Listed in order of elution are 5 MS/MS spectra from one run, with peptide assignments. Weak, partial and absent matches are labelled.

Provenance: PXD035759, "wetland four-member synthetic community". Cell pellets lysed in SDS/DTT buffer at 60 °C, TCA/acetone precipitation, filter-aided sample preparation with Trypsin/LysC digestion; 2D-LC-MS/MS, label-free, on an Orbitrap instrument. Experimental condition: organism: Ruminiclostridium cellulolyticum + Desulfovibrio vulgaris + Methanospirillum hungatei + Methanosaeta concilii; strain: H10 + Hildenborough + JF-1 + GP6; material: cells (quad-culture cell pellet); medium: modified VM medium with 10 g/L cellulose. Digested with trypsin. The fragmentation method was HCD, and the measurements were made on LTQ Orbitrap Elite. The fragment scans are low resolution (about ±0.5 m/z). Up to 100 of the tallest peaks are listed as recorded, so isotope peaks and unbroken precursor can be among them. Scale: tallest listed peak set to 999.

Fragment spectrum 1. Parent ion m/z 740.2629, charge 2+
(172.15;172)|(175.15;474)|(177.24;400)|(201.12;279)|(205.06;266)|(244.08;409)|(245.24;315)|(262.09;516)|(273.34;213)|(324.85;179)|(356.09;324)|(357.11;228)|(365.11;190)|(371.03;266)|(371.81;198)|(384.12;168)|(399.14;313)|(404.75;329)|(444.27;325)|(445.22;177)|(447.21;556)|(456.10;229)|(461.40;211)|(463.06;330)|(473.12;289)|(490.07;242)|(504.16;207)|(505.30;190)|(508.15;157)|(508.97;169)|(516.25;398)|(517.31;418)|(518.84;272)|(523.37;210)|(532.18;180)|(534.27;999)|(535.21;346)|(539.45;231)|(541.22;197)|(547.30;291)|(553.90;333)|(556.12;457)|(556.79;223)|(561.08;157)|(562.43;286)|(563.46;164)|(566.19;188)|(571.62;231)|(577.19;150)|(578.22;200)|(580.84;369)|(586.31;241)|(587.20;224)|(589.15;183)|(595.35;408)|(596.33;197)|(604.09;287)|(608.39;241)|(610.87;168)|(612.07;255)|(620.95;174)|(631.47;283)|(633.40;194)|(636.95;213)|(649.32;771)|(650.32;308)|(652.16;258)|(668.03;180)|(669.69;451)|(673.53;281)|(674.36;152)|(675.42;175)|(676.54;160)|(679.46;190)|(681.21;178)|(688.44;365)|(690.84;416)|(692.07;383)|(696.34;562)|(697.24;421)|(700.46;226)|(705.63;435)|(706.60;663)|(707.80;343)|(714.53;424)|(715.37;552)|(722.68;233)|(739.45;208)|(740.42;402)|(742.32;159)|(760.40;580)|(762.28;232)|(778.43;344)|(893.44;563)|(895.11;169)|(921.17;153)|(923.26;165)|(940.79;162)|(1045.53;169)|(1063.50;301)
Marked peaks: no ion series assigned
Proposed sequence: no peptide assigned

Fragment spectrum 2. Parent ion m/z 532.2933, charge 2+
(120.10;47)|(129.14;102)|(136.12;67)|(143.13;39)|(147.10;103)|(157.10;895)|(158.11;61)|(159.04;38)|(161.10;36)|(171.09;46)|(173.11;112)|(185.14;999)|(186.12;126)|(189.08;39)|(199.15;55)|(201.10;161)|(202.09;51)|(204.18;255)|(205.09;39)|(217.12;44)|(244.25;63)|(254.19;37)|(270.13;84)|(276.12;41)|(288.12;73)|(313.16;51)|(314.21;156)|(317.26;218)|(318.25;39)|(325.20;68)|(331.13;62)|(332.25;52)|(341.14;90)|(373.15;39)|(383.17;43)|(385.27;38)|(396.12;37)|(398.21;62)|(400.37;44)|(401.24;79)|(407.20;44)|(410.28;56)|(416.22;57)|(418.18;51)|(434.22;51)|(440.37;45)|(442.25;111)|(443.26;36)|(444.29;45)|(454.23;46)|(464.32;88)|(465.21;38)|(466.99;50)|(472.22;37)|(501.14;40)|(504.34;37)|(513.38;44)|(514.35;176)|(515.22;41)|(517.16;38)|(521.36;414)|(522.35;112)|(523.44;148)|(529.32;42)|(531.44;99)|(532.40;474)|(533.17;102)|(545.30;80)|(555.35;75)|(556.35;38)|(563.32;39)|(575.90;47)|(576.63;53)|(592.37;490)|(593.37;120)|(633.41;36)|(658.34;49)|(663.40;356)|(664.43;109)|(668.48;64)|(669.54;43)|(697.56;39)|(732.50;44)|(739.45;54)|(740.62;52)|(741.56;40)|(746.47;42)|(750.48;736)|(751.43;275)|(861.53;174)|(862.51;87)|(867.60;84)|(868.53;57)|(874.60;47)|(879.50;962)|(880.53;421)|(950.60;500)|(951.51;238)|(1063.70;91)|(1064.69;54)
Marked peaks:
* 147.10 = y1 +K
* 521.36 = y5
* 750.48 = y7 +KT
* 879.50 = y8 +E
* 950.60 = y9 +A
* 185.14 = b2 +LA
* 314.21 = b3 +E
* 442.25 = b4 +K
* 129.14 = y1-H2O
* 504.34 = y5-NH3
* 732.50 = y7-H2O
* 861.53 = y8-H2O
* 157.10 = a2
* 523.44 = parent-H2O^2+
* 443.26 = b4 13C
* 522.35 = y5 13C
* 751.43 = y7 13C
* 880.53 = y8 13C
* 951.51 = y9 13C
Proposed sequence: LAEKTMAATK (65%)

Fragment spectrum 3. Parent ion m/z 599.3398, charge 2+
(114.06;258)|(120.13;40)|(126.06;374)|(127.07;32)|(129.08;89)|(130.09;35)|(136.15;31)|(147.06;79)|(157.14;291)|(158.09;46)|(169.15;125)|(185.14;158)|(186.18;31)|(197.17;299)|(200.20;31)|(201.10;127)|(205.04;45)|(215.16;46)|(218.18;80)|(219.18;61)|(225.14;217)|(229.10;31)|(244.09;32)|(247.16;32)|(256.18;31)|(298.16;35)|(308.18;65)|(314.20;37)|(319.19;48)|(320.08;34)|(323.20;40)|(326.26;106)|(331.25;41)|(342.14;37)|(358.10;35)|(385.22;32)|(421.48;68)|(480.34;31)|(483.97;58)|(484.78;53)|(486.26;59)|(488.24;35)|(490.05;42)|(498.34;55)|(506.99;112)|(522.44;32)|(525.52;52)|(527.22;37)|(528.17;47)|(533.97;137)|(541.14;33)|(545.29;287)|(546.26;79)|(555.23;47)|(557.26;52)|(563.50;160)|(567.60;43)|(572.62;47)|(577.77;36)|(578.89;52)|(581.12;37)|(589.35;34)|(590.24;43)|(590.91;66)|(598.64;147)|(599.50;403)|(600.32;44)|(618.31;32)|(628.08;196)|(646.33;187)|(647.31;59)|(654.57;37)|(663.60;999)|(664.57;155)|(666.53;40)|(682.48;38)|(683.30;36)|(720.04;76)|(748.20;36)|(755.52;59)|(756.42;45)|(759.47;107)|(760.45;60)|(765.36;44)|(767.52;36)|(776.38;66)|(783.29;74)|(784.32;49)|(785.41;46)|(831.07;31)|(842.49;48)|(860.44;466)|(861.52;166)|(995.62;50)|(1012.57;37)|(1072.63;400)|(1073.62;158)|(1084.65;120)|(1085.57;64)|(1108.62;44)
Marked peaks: no ion series assigned
Proposed sequence: no reliable match

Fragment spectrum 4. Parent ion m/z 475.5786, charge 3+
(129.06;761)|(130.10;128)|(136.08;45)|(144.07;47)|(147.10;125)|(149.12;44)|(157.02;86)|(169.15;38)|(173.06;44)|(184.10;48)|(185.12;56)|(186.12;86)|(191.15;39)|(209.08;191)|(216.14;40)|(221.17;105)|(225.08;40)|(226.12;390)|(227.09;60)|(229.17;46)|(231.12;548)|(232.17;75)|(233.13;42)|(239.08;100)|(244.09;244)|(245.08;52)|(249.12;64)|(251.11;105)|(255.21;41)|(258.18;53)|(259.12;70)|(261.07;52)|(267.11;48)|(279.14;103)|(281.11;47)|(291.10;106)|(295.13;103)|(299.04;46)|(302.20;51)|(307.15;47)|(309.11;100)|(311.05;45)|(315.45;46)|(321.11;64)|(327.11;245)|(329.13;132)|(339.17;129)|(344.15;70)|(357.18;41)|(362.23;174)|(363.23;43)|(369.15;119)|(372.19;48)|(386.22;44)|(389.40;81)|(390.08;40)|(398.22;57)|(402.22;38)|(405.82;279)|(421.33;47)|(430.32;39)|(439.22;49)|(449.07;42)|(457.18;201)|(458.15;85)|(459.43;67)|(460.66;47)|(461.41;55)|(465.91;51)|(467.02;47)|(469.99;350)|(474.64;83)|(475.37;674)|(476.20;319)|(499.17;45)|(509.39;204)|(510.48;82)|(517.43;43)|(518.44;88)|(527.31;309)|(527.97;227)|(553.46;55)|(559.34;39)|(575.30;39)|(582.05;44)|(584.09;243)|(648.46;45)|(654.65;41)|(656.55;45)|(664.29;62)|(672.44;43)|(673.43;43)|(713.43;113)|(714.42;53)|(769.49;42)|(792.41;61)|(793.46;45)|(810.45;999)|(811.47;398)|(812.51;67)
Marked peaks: no ion series assigned
Proposed sequence: unknown

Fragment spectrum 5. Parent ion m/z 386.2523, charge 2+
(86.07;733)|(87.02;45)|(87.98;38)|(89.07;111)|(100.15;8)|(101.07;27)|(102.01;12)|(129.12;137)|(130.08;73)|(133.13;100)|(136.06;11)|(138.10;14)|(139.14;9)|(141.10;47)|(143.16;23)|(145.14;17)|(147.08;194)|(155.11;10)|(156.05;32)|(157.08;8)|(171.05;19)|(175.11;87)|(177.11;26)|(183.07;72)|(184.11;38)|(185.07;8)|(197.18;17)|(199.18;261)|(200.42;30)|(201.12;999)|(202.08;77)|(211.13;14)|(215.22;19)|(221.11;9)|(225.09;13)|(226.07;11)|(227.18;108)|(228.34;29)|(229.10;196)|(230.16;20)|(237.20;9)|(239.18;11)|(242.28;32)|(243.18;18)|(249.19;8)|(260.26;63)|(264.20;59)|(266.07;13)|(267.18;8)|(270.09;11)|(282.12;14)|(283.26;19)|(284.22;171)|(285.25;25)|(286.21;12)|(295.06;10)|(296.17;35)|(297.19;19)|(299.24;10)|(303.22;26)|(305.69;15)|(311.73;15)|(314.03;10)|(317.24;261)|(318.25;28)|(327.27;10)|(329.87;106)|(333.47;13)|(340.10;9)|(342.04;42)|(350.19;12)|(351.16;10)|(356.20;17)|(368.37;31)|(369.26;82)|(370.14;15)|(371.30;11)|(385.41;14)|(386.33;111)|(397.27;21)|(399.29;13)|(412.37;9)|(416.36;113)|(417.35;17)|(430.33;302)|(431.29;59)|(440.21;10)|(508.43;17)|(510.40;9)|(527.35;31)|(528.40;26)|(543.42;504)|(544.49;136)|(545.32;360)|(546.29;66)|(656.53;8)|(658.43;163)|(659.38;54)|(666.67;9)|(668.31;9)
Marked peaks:
* 147.08 = y1 +K
* 260.26 = y2 +L
* 317.24 = y3 +G
* 430.33 = y4 +L
* 543.42 = y5 +L
* 229.10 = b2 +DL
* 129.12 = y1-H2O
* 242.28 = y2-H2O
* 201.12 = a2
* 86.07 = immonium L/I
* 431.29 = y4 13C
* 544.49 = y5 13C
Proposed sequence: DLLLGLK (50%); DILGIIK (25%)